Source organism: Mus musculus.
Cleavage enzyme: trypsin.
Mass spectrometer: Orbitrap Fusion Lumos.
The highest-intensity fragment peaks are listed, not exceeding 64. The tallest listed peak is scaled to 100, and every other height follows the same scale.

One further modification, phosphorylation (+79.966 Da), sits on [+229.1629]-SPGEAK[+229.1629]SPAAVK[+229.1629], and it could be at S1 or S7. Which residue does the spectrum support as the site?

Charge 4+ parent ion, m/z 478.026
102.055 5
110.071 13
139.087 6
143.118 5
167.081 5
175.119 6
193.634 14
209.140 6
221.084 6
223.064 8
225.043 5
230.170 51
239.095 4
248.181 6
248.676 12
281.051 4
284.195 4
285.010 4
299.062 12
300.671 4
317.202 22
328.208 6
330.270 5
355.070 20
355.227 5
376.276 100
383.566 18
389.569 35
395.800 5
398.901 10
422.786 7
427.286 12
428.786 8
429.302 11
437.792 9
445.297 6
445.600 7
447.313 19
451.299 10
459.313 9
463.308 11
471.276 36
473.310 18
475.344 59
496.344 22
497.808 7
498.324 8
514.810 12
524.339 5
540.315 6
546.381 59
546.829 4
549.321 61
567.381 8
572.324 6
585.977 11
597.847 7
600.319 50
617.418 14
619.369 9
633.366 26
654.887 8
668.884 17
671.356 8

The modified residue is S7: [+229.1629]-SPGEAK[+229.1629]S[+79.9663]PAAVK[+229.1629]. Checked against b1 at 317.202, b3 at 471.276 and b4 at 600.319: S7 fits, no fit for S1.

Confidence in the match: confident
Peak annotations:
* 376.276 = y1
* 549.321 = b7-H3PO4 2+
* 475.344 = y2
* 546.381 = y3
* 230.170 = intact tag
* 600.319 = b4
* 471.276 = b3
* 633.366 = b9-H3PO4 2+
* 317.202 = b1
* 668.884 = b10-H3PO4 2+
* 617.418 = y4
* 514.810 = b6 2+
* 429.302 = int AK[+229.1629]
* 671.356 = b5
* 597.847 = b8-H3PO4 2+
* 572.324 = a4
* 102.055 = Imm-E